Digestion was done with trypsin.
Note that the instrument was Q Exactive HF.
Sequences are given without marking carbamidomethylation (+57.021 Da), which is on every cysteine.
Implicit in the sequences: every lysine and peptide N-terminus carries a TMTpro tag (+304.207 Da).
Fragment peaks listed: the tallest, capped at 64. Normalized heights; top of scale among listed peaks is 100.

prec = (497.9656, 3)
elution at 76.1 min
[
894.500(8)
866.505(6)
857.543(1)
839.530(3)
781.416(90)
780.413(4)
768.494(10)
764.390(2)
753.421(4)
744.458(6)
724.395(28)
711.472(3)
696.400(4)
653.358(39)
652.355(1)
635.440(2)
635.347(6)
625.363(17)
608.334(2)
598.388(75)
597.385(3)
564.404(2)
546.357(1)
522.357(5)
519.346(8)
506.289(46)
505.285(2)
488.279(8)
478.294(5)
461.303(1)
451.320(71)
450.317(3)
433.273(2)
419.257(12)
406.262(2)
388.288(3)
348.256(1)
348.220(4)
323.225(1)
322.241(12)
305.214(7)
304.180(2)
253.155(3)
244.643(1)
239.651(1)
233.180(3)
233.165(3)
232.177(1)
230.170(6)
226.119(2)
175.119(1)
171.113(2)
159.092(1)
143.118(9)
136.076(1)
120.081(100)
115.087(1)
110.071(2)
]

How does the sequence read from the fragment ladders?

The 3+ precursor at m/z 497.9656 corresponds to a neutral mass of 1490.875 Da.

y ions read from the C-terminal end; the starting point is water plus a proton (19.018):
y1 451.320: +432.302 = K(+304.21)
y2 598.388: +147.068 = F
y3 711.472: +113.084 = L/I
y4 768.494: +57.022 = G
y5 839.530: +71.036 = A
Step from the final y ion to the whole peptide (MH+): 652.35 = a gap, left open

b-ion ladder, read starting at the N-terminus, from a single proton (1.007):
b1 419.257: +418.250 = N with the terminal +304.21
b2 506.289: +87.032 = S
b3 653.358: +147.069 = F
b4 724.395: +71.037 = A
b5 781.416: +57.021 = G
b6 894.500: +113.084 = L/I
Subtracting water and the last b ion from MH+: 579.37 = possibly F + K(+304.21) (order not shown)

For the matched peptide, NSFAGLFK, the calculated mass is 1490.874 Da. The steps do not tell L from I, so the letters chosen there are not shown by the ladders.

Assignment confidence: 0.99
Peak labels:
120.081 immonium F
781.416 b5
598.388 y2
451.320 y1
506.289 b2
653.358 b3
724.395 b4
625.363 a3
419.257 b1
768.494 y4
143.118 int(GL-CO)
894.500 b6
488.279 b2-H2O
305.214 intact tag
866.505 a6
635.347 b3-H2O
478.294 a2
753.421 a5
696.400 a4
711.472 y3
839.530 y5
764.390 b5-NH3
171.113 int(GL)